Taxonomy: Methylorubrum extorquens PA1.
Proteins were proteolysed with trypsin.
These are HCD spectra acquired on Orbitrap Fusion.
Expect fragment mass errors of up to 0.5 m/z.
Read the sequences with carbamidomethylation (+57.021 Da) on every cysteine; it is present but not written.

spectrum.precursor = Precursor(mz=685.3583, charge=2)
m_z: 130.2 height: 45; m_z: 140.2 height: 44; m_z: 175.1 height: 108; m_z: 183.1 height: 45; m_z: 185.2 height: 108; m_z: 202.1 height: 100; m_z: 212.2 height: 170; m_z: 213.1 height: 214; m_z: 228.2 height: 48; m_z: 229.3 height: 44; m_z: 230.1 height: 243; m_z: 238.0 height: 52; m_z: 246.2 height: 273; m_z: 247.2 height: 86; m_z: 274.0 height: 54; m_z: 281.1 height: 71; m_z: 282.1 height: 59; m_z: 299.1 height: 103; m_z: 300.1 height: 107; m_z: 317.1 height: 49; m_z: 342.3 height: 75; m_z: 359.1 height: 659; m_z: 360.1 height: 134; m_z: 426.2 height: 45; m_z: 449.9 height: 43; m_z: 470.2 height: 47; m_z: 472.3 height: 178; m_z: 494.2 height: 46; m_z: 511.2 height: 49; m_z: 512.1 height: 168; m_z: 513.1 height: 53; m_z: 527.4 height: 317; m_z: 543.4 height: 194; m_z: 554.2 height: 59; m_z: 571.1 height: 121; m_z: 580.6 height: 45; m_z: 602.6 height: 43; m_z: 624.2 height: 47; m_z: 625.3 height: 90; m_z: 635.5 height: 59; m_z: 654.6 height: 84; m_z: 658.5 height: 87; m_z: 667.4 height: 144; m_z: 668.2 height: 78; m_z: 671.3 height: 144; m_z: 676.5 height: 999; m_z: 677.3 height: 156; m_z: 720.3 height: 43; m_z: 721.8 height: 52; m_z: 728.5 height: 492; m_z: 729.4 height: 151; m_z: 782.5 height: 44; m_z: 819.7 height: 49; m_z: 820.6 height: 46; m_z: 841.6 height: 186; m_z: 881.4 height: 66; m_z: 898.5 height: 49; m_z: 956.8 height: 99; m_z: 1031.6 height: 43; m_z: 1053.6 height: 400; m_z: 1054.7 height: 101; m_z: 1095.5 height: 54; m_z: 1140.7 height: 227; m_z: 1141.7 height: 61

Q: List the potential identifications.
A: QTSPDLGQALPSR
Confidence: confident, 99%
Alternative assignments: none close

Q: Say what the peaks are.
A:
  175.1 y1
  202.1 a2
  212.2 b2-H2O
  213.1 b2-NH3
  230.1 b2
  299.1 b3-H2O
  300.1 b3-NH3
  317.1 b3
  342.3 y3-NH3
  359.1 y3
  360.1 y3 isotope
  472.3 y4
  511.2 b5-H2O
  512.1 b5-NH3
  513.1 b5-NH3 isotope
  527.4 y10++
  543.4 y5
  571.1 y11++
  624.2 b6-H2O
  625.3 b6-NH3
  671.3 y6
  676.5 parent-H2O++
  728.5 y7
  729.4 y7 isotope
  841.6 y8
  881.4 b9-NH3
  898.5 b9
  956.8 y9
  1053.6 y10
  1054.7 y10 isotope
  1140.7 y11
  1141.7 y11 isotope

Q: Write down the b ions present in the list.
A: b2, b3 and b9.

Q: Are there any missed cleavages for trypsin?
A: No site was missed.

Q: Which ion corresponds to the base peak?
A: The peak at m/z 676.5 belongs to parent-H2O++, i.e. the whole peptide after loss of water.

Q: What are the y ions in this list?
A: y1, y3, y4, y5, y6, y7, y8, y9, y10 and y11.